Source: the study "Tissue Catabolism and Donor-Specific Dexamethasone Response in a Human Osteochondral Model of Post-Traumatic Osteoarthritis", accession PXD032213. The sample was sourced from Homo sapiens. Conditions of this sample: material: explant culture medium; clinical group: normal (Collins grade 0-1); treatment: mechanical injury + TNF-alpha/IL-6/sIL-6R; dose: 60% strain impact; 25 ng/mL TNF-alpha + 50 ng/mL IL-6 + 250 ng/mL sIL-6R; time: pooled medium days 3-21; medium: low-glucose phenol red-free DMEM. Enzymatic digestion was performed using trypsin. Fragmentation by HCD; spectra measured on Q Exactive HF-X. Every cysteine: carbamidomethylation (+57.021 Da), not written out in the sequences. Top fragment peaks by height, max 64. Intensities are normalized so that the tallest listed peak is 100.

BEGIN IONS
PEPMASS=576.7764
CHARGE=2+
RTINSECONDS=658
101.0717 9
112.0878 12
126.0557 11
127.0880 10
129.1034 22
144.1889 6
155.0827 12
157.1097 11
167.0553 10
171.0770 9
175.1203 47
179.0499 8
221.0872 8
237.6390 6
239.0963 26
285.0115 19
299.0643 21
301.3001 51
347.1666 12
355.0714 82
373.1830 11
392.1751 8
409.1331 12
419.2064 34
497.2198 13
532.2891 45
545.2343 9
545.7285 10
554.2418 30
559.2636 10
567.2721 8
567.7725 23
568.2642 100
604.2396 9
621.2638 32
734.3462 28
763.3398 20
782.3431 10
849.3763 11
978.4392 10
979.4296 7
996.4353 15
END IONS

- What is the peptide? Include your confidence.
  RFDSDAASQR
Estimated confidence: 99%

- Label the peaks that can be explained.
  Q immonium 101.07
R-NH3 immonium 112.09
y1-H2O 157.11
y1 175.12
y3-NH3 373.18
b3 419.21
y5 532.29
precursor-H2O^2 567.77
precursor-NH3^2 568.26
b5-NH3 604.24
b5 621.26
y7 734.35
b7 763.34
y8 849.38
b9 978.44
y9-NH3 979.43
y9 996.44

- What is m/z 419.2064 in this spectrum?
  The peak at m/z 419.2064 is b3: the first 3 residues (RFD), charge 1+.

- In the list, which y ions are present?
  y1, y5, y7, y8 and y9.